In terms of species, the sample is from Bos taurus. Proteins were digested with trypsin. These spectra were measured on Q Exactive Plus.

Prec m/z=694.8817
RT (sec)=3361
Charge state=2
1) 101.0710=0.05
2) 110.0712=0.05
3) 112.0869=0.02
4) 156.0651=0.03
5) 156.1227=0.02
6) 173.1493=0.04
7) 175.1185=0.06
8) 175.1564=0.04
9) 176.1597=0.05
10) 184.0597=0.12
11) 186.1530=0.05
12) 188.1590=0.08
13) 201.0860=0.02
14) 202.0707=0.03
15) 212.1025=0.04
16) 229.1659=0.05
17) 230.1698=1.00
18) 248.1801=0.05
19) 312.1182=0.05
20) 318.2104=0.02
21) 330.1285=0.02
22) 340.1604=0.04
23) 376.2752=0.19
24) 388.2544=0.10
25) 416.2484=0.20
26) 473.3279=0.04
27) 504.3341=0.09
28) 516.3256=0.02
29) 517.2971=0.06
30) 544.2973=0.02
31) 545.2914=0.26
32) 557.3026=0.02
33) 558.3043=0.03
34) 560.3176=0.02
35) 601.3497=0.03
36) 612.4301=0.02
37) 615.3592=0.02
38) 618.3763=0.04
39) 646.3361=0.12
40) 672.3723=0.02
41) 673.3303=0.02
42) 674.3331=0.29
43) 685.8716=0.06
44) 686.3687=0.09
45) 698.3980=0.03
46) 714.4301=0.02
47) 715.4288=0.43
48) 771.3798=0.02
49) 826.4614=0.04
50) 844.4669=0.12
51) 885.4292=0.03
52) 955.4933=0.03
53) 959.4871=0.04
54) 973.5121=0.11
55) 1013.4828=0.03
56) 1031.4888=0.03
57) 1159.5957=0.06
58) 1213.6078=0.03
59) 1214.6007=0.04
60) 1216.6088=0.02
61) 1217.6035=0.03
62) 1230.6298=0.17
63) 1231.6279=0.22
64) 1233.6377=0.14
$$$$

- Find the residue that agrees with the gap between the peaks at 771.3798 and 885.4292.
  The step is 114.0494; asparagine (N) has residue mass 114.0429 and matches it.

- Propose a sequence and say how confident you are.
  [TMT6plex]-WEEPNQK[TMT6plex], probability 99%

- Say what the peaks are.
  Imm-Q at 101.07, internal PN at 212.10, cleaved tag at 230.17, internal PNQ at 340.16, y1 at 376.28, a1 at 388.25, b1 at 416.25, y2 at 504.33, a2 at 517.30, b2 at 545.29, y3-NH3 at 601.35, y3 at 618.38, a3 at 646.34, b3 at 674.33, prec-H2O(2+) at 685.87, prec-NH3(2+) at 686.37, y4-NH3 at 698.40, y4 at 715.43, b4 at 771.38, y5-H2O at 826.46, y5 at 844.47, b5 at 885.43, y6 at 973.51, b6 at 1013.48

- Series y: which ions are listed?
  y1, y2, y3, y4, y5 and y6.

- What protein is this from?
  Complement C3 (C3, Q2UVX4), residues 1219 to 1225; it is shared, with other genes numbering 1.

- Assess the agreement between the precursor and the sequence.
  Since the calculated m/z is 694.8824, the error works out to -0.9 ppm.